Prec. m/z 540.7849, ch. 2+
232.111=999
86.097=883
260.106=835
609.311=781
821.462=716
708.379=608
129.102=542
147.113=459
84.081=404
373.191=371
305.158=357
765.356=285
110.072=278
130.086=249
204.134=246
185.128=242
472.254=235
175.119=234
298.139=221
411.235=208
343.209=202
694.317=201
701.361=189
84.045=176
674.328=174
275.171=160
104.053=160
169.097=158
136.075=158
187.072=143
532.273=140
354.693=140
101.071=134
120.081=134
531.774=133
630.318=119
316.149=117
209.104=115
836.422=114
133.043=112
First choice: C(cam)VIVHEAPR
Match confidence: 99%
Calculated monoisotopic mass: 1079.5546 Da | Precursor mass error: +0.6 ppm | Share of listed intensity explained: 55% | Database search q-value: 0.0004 | Residues whose order the peaks leave open: C1-V2, H5-E6, A7-P8
Peak labels: 84.045: imm. E-H2O, 86.097: imm. L/I, 110.072: imm. H, 133.043: a1, 169.097: int. AP, 175.119: y1, 232.111: a2, 260.106: b2, 298.139: int. EAP, 343.209: y3, 354.693: y6^2, 373.191: b3, 411.235: y7^2, 472.254: b4, 531.774: precursor-H2O^2, 532.273: precursor-NH3^2, 708.379: y6, 821.462: y7

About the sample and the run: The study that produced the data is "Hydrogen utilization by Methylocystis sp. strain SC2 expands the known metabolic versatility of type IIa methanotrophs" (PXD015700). The biological source of the sample is Methylocystis hydrogenophila. Digestion was done with trypsin. The spectra were recorded on Q Exactive.